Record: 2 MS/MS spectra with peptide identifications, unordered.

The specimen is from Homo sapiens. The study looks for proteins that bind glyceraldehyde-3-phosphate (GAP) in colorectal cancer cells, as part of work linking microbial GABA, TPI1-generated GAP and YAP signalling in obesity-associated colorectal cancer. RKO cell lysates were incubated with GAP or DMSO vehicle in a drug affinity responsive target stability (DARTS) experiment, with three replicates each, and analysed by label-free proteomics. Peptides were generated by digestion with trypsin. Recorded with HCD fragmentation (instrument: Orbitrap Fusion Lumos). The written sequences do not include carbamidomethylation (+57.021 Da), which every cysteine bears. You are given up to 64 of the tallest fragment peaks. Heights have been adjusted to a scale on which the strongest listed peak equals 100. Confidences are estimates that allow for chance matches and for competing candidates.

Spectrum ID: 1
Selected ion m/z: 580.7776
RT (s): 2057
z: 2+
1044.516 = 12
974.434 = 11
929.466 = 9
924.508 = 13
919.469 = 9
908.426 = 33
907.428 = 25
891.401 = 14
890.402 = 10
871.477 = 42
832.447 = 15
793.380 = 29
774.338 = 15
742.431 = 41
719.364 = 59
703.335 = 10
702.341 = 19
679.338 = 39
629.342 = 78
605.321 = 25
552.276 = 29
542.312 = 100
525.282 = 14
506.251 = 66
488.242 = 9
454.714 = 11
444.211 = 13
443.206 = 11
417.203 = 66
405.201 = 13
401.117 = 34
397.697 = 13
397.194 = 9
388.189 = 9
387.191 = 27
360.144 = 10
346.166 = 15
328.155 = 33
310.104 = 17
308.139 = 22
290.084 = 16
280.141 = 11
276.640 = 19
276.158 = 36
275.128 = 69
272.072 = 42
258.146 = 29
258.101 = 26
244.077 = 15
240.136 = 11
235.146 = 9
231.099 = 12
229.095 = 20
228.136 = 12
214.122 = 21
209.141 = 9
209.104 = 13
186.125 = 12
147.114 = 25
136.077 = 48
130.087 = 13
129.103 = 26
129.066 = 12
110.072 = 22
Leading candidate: ECELSPGVNR, 0.90
Bond coverage: 4 of 9
Protein: Serrate RNA effector molecule homolog (SRRT, Q9BXP5)
Precursor neutral mass: 1159.541 Da
Annotation: {"272.07": "b2-H2O", "290.08": "b2", "401.12": "b3-H2O", "525.28": "y5-NH3", "542.31": "y5", "629.34": "y6", "742.43": "y7", "871.48": "y8"}

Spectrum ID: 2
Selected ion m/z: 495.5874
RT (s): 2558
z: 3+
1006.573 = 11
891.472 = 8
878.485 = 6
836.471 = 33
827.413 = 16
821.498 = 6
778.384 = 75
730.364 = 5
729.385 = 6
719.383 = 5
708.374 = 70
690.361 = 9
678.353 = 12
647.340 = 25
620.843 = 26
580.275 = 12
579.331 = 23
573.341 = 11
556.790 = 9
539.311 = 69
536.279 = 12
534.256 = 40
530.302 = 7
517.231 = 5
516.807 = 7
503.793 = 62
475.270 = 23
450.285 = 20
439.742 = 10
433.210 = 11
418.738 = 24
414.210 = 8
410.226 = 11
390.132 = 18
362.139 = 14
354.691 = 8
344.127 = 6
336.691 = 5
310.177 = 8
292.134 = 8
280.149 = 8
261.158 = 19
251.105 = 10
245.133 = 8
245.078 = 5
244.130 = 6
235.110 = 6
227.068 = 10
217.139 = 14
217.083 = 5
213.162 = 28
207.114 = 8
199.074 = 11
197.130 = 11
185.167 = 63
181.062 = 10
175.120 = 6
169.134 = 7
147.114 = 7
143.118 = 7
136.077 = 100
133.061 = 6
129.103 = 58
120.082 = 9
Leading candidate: EDYAGLKEEFRK, 0.99
Bond coverage: 9 of 11
Protein: Glutathione S-transferase omega-1 (GSTO1, P78417)
Precursor neutral mass: 1483.740 Da
Annotation: {"120.08": "imm(F)", "129.10": "y1-H2O", "136.08": "imm(Y)", "147.11": "y1", "207.11": "internal YA-CO", "217.08": "a2", "227.07": "b2-H2O", "235.11": "internal YA", "245.08": "b2", "292.13": "internal YAG", "354.69": "y5++", "390.13": "b3-H2O", "410.23": "y6-NH3++", "418.74": "y6++", "450.29": "y3", "503.79": "y8++", "530.30": "y9-H2O++", "534.26": "internal KEEF", "539.31": "y9++", "579.33": "y4", "620.84": "y10++", "678.35": "y11++", "690.36": "y5-H2O", "708.37": "y5", "836.47": "y6", "1006.57": "y8"}